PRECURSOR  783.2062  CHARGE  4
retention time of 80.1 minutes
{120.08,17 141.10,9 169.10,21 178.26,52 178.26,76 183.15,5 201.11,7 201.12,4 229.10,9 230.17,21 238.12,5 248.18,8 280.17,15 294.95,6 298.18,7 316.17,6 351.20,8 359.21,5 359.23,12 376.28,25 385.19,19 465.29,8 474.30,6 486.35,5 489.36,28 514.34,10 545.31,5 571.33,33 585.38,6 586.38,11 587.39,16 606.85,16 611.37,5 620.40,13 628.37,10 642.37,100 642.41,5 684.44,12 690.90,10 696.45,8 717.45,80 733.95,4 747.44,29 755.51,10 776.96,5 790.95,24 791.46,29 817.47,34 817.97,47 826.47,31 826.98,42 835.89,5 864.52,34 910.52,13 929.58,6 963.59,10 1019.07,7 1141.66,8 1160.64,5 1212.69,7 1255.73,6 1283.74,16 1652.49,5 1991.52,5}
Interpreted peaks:
- 376.28: y1 +K(+229.16)
- 489.36: y2 +L
- 620.40: y3 +M
- 717.45: y4 +P
- 359.23: y4^2
- 864.52: y5 +F
- 963.59: y6 +V
- 929.58: b5
- 465.29: b5^2
- 1141.66: b7 +PD
- 571.33: b7^2
- 1212.69: b8 +A
- 606.85: b8^2
- 1283.74: b9 +A
- 642.37: b9^2
- 690.90: b10^2 +P
- 747.44: b11^2 +L
- 790.95: b12^2 +S
- 826.47: b13^2 +A
- 910.52: b15^2 +PA
- 817.47: b13-18^2
- 1019.07: b17-17^2
- 141.10: int AP-28
- 169.10: int AP
- 201.11: int PM-28
- 201.12: int LS
- 229.10: int PM
- 280.17: int PLS-18
- 298.18: int PLS
- 316.17: int PAF
- 120.08: imm(F)
- 230.17: whole tag
- 791.46: b12^2 iso1
- 817.97: b13-18^2 iso1
- 826.98: b13^2 iso1
Call: (+229.16)-VGK(+229.16)GEPDAAPLSAPAFSLVFPMLK(+229.16) - 0.99
Chemical formula: C138[13C]12H240N29[15N]3O37S
Explained intensity: 70%
Backbone bonds with an ion: 15 of 23
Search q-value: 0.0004
Residues the ladder does not order: V1-E5, P6-D7, P14-A15, F16-L18

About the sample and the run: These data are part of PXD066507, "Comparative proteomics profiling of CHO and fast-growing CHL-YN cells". Species of origin: Cricetulus griseus. Sample details: tmt channels: CHO-K1-IgG cells, CHL-YN-IgG cells, lung tissue (triplicates); fraction: 23. Digest: trypsin. Instrument: Orbitrap Fusion Lumos; fragmentation: HCD.